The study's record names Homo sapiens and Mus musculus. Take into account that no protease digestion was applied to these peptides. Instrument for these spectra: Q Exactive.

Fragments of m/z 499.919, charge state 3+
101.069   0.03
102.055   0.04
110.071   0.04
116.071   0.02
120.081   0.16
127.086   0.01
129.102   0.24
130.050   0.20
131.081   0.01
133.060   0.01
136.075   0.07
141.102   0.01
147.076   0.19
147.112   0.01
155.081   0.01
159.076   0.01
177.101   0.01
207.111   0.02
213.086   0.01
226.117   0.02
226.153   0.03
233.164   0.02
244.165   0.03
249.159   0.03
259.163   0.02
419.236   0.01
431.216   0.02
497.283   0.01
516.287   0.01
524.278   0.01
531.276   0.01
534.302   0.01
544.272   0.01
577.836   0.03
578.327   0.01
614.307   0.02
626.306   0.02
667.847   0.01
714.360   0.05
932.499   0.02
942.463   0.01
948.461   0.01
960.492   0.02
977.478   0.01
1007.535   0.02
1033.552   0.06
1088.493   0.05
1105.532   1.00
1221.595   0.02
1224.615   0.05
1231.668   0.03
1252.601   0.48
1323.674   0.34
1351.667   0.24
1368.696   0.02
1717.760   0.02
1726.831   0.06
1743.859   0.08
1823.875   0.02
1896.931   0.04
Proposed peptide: YLDSRRAQDFVQ, 85%; alternatively other, 15%
Mods: none
Calculated mass: 1496.7372 Da
Bond coverage: 5 of 11
Order not shown by the fragments: D3-D9
Peak assignments:
101.069   0.03 [Q immonium]
102.055   0.04 [unknown]
110.071   0.04 [unknown]
116.071   0.02 [unknown]
120.081   0.16 [F immonium]
127.086   0.01 [unknown]
129.102   0.24 [unknown]
130.050   0.20 [y1-NH3]
131.081   0.01 [unknown]
133.060   0.01 [unknown]
136.075   0.07 [Y immonium]
141.102   0.01 [unknown]
147.076   0.19 [y1]
147.112   0.01 [unknown]
155.081   0.01 [unknown]
159.076   0.01 [unknown]
177.101   0.01 [unknown]
207.111   0.02 [unknown]
213.086   0.01 [unknown]
226.117   0.02 [unknown]
226.153   0.03 [unknown]
233.164   0.02 [unknown]
244.165   0.03 [unknown]
249.159   0.03 [a2]
259.163   0.02 [unknown]
419.236   0.01 [unknown]
431.216   0.02 [unknown]
497.283   0.01 [unknown]
516.287   0.01 [unknown]
524.278   0.01 [unknown]
531.276   0.01 [unknown]
534.302   0.01 [unknown]
544.272   0.01 [unknown]
577.836   0.03 [unknown]
578.327   0.01 [unknown]
614.307   0.02 [unknown]
626.306   0.02 [unknown]
667.847   0.01 [y11 2+]
714.360   0.05 [unknown]
932.499   0.02 [unknown]
942.463   0.01 [unknown]
948.461   0.01 [unknown]
960.492   0.02 [unknown]
977.478   0.01 [unknown]
1007.535   0.02 [unknown]
1033.552   0.06 [unknown]
1088.493   0.05 [unknown]
1105.532   1.00 [b9]
1221.595   0.02 [y10]
1224.615   0.05 [unknown]
1231.668   0.03 [unknown]
1252.601   0.48 [b10]
1323.674   0.34 [a11]
1351.667   0.24 [b11]
1368.696   0.02 [unknown]
1717.760   0.02 [unknown]
1726.831   0.06 [unknown]
1743.859   0.08 [unknown]
1823.875   0.02 [unknown]
1896.931   0.04 [unknown]